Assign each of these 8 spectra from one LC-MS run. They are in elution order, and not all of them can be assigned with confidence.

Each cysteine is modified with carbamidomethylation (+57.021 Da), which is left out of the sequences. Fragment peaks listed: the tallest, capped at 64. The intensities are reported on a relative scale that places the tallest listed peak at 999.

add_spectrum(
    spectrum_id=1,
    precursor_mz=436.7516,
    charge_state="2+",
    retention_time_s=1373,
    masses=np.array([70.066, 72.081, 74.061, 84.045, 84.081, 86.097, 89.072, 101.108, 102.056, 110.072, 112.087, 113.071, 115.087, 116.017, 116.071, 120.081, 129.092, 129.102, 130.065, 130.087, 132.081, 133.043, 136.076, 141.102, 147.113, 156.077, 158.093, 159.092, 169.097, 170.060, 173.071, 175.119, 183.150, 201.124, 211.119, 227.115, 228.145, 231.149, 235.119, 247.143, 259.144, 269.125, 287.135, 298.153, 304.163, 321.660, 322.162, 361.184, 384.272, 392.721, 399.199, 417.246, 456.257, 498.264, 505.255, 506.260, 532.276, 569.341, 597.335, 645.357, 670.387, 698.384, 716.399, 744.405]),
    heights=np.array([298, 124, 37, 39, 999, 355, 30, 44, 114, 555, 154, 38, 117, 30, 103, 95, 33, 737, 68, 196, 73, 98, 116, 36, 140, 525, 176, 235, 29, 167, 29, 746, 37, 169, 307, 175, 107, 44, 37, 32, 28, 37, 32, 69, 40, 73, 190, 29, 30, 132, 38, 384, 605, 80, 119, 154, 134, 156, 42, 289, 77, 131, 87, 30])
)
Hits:
1. ARLDIER	leaning, 75%
Peak annotations:
175.119,y1
456.257,b4
417.246,y3
86.097,L/I immonium
211.119,b2-17
645.357,y5
158.093,y1-17
569.341,b5
112.087,R-17 immonium
532.276,y4
392.721,y6-17^2
698.384,b6
102.056,E immonium
228.145,b2
670.387,a6
304.163,y2
84.045,E-18 immonium
287.135,y2-17

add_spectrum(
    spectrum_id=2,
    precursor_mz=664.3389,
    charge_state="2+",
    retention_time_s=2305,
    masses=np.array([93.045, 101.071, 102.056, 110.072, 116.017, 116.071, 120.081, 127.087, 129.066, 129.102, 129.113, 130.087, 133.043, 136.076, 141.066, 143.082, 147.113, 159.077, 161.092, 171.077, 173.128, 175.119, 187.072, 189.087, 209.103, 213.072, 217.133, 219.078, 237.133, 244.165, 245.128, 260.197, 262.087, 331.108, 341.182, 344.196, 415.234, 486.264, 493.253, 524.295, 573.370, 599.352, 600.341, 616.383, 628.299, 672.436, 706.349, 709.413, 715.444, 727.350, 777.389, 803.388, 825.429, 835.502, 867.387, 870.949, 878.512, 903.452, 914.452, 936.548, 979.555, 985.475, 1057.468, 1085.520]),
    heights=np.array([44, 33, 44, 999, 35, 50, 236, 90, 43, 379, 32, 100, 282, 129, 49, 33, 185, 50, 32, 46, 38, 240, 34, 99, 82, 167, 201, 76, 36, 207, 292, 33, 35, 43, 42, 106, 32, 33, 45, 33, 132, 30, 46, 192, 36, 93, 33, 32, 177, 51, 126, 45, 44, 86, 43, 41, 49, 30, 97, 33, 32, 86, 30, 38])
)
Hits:
1. STCTYVGAGK(+43.01)LK	leaning, 80%
Peak annotations:
129.102,y1-18
133.043,C(cam) immonium
616.383,y6
147.113,y1
715.444,y7
136.076,Y immonium
130.087,y1-17
189.087,b2
878.512,y8
171.077,b2-18
331.108,b3-18
260.197,y2
161.092,a2
979.555,y9
599.352,y6-17

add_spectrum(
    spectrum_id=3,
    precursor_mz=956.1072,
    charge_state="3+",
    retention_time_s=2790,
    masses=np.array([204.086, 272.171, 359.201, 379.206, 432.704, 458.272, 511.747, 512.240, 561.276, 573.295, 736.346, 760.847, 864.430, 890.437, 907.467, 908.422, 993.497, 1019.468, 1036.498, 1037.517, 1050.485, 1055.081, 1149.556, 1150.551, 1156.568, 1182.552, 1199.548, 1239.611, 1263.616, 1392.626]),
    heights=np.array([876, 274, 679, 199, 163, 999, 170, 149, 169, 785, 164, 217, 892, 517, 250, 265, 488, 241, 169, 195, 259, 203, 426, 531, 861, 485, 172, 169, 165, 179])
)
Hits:
1. IQHGYHQWVNEQM(+15.99)YEYK(+43.01)DVSPR	fairly confident, 90%
Bonds covered: 15 of 21 | Protein: C-type lectin domain-containing protein (DPMN_099189, A0A9D4LDG9) | Position in protein: 160-181
Peak annotations:
458.272,y4
573.295,y5
359.201,y3
1150.551,b9+i
890.437,y7-17
1182.552,y9-17
1149.556,b9
272.171,y2
1050.485,b8
907.467,y7
1019.468,y8-17
760.847,b12^2
379.206,b3
1392.626,b11
1199.548,y9
1036.498,y8
1263.616,b10
736.346,b6
432.704,b7^2

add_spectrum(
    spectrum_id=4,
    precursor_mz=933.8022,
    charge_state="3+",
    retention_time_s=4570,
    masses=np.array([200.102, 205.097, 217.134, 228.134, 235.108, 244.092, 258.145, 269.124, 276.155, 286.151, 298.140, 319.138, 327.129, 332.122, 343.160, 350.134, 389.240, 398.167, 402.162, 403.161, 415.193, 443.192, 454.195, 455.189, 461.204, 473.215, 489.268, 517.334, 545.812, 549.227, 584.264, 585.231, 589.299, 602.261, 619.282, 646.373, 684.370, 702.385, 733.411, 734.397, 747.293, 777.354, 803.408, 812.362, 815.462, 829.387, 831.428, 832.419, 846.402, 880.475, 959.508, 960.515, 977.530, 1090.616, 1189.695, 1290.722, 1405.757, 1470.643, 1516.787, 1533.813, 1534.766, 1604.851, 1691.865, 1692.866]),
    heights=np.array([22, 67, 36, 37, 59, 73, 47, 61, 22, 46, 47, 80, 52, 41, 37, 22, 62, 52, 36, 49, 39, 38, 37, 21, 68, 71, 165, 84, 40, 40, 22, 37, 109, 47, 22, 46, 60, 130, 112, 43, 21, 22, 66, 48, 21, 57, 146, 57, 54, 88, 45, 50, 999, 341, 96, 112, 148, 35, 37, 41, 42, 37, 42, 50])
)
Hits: no confident match

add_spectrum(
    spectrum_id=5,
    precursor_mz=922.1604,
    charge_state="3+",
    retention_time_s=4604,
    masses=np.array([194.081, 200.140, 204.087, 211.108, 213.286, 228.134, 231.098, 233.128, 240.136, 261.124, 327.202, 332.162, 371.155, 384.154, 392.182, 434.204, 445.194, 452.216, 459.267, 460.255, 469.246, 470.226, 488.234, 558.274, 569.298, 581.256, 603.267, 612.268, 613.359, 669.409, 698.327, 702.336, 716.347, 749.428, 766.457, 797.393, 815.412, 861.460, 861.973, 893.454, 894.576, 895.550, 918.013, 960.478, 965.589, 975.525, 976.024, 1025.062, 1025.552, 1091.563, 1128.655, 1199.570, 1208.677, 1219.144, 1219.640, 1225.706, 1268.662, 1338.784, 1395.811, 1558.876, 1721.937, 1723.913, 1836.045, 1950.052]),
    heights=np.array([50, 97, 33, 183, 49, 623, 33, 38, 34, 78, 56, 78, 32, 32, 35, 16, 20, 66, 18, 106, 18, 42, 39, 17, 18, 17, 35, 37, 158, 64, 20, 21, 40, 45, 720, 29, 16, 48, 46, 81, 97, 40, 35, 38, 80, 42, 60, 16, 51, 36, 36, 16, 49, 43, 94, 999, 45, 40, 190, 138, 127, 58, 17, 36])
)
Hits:
1. VQVGTTEVDIYYGIPYAKPPLGNLR at M+1	doubtful, 30%
Peak annotations:
1225.706,y11
766.457,y7
228.134,b2
1395.811,y13
211.108,b2-17
613.359,y11^2
1558.876,y14
1721.937,y15
460.255,PYAK internal
200.140,a2
1219.640,y22^2+i
965.589,y9
332.162,PYA internal
261.124,PY internal
669.409,y6
976.024,y17^2+i
327.202,b3
1208.677,y11-17
1268.662,y23^2
749.428,y7-17
1219.144,y22^2
975.525,y17^2
1338.784,y12
233.128,PY-28 internal
1950.052,y17
1128.655,y10
918.013,y16^2
392.182,DIY internal
231.098,TE internal
384.154,YYG internal
698.327,b7-17
445.194,TEVD internal
459.267,y4
569.298,b6-17
1025.062,y18^2

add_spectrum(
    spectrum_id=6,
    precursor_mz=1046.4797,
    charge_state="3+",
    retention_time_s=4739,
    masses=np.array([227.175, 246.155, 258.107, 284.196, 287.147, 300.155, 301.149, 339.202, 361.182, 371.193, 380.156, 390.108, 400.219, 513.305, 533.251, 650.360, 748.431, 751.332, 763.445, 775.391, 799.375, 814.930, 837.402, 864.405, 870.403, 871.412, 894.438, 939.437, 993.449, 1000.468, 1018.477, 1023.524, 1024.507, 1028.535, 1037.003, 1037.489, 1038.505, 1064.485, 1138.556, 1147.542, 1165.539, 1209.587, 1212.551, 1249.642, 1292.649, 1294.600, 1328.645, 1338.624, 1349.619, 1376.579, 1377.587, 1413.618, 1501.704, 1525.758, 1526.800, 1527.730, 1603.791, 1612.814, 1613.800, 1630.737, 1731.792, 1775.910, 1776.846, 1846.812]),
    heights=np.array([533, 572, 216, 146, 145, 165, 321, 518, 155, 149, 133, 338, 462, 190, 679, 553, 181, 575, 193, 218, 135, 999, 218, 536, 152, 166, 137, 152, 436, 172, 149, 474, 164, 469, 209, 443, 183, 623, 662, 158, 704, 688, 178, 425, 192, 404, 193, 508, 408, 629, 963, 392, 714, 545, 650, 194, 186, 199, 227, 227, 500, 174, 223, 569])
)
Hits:
1. VPSKCPMAFFEACVVTM(+15.99)TAELSTSDDAR at M+1	fairly confident, 90%
Bonds covered: 11 of 27
Peak annotations:
1165.539,b10
1064.485,y10
751.332,y7
246.155,y2
864.405,y8
993.449,y9
1349.619,y13-64
1294.600,b11
1413.618,y13
1000.468,b9-18
871.412,b8
1147.542,b10-18
361.182,y3
1018.477,b9

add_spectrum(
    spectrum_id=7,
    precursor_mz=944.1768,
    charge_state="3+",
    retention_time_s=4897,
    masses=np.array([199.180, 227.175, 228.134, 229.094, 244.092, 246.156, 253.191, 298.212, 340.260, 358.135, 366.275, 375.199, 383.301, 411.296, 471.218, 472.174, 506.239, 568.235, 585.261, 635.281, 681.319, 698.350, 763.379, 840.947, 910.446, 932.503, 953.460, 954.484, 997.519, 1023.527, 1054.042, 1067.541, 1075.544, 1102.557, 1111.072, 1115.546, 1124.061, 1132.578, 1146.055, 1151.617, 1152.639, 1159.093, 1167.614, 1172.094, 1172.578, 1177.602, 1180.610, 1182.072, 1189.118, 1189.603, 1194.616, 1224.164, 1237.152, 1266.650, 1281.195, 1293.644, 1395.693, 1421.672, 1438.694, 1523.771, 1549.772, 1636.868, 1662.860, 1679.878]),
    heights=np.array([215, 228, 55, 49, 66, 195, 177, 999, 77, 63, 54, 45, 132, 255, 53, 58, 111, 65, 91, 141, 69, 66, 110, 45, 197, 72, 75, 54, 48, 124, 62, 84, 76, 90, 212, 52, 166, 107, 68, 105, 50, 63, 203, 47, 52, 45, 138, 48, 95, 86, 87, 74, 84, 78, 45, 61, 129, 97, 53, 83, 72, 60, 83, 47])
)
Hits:
1. LIERLLELGELYDRPCLIVENDR at M+2	tentative, 60%
2. LRLSNRPAYLPTEGKMVSDIANAWK	doubtful, 10%
Different peptides fit this precursor.
Peak annotations (best match):
227.175,b2
199.180,a2
1102.557,y18^2
1237.152,y20^2
1662.860,y13
1549.772,y12
1159.093,y19^2
1115.546,y9

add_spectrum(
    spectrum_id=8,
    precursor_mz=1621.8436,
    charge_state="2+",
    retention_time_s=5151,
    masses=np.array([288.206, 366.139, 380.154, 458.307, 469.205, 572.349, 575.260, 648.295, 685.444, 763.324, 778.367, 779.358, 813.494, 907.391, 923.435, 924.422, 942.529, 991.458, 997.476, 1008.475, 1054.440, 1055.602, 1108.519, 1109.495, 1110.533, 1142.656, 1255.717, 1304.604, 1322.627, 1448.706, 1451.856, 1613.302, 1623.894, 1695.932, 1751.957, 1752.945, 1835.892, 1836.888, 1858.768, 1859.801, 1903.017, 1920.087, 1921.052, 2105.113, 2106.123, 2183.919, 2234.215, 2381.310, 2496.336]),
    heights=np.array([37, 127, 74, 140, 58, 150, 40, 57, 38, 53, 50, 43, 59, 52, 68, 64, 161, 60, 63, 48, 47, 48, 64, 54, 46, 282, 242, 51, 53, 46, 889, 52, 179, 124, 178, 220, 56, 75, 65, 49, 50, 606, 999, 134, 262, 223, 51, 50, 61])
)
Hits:
1. VNPSTTFNFQGQPAGAGDPVLSIEQLNGLLR at M+2	confident, 98%
Bonds covered: 15 of 30 | Protein: Chitin-binding type-2 domain-containing protein (DPMN_064731, A0A9D4CE42) | Position in protein: 620-650
Peak annotations:
1451.856,y13
1920.087,y19
1142.656,y10
2106.123,y21+i
1255.717,y11
1623.894,y15
1751.957,y17
942.529,y8
572.349,y5
458.307,y4
2105.113,y21
991.458,b9-17
813.494,y7
469.205,PAGAGD internal
648.295,PSTTFN internal
1304.604,b12-17
1903.017,y19-17
1055.602,y9
1008.475,b9
685.444,y6
288.206,y2

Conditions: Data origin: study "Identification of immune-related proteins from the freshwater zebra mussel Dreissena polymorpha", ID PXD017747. The sample was sourced from Dreissena polymorpha. Enzymatic digestion was performed using trypsin. Instrument for these spectra: Q Exactive HF.